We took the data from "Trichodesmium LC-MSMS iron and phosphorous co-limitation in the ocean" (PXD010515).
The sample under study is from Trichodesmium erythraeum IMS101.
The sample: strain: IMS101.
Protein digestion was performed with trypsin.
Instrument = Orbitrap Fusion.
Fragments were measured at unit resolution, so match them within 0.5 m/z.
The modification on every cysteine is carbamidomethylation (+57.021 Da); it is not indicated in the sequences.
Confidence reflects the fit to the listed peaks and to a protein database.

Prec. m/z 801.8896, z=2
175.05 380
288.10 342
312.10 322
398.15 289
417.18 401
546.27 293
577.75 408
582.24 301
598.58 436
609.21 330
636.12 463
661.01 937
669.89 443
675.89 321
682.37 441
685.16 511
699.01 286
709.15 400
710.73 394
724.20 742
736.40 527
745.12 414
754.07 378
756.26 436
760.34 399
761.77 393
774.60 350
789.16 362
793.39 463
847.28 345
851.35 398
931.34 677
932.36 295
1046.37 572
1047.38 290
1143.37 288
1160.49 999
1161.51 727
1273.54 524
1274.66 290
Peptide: GSGQLNDGSQLEEIR
Estimated probability: 99%
Calculated mass: 1601.7645 Da; Precursor mass error: +0.1 ppm; Explained intensity: 36%; Species: Trichodesmium erythraeum; Precursor neutral mass: 1601.765 Da; Order not shown by the fragments: G1-Q4, G8-L11
Ion assignments: 175.05 is y(1), 288.10 is y(2), 312.10 is b(4)-H2O, 417.18 is y(3), 546.27 is y(4), 931.34 is y(8), 932.36 is y(8) isotope, 1046.37 is y(9), 1047.38 is y(9) isotope, 1143.37 is y(10)-NH3, 1160.49 is y(10), 1161.51 is y(10) isotope, 1273.54 is y(11), 1274.66 is y(11) isotope